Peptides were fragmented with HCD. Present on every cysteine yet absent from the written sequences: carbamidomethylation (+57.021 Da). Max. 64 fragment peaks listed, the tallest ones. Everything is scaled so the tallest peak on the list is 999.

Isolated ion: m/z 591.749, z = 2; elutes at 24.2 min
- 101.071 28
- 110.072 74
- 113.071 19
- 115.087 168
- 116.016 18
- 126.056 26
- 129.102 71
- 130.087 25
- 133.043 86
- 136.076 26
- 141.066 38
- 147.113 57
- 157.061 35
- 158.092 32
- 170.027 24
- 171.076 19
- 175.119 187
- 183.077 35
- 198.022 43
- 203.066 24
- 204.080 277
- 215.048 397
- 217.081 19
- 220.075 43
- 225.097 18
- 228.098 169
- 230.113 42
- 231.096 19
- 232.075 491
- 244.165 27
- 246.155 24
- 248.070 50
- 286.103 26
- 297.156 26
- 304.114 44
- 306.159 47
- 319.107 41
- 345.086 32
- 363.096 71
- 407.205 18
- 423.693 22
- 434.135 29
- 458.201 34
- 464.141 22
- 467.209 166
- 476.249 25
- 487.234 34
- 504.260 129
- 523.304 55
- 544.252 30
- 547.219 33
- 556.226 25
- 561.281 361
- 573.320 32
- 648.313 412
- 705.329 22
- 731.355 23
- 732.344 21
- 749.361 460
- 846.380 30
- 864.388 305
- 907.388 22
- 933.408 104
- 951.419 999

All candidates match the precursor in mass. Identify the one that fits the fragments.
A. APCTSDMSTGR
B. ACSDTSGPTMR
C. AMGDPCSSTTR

B, ACSDTSGPTMR.

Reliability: confident, 99%
Marked peaks: 133.043 [imm. C(cam)], 158.092 [y1-NH3], 175.119 [y1], 203.066 [internal SD], 204.080 [a2], 217.081 [internal DT], 220.075 [internal CS-CO], 232.075 [b2], 248.070 [internal CS], 286.103 [internal SDT-H2O], 304.114 [internal SDT], 306.159 [y2], 319.107 [b3], 345.086 [internal CSD-H2O], 363.096 [internal CSD], 407.205 [y3], 423.693 [y8-H2O++], 434.135 [b4], 464.141 [internal CSDT], 467.209 [y9-H2O++], 487.234 [y4-NH3], 504.260 [y4], 544.252 [y5-NH3], 547.219 [y10-H2O++], 556.226 [y10++], 561.281 [y5], 648.313 [y6], 731.355 [y7-H2O], 749.361 [y7], 846.380 [y8-H2O], 864.388 [y8], 933.408 [y9-H2O], 951.419 [y9]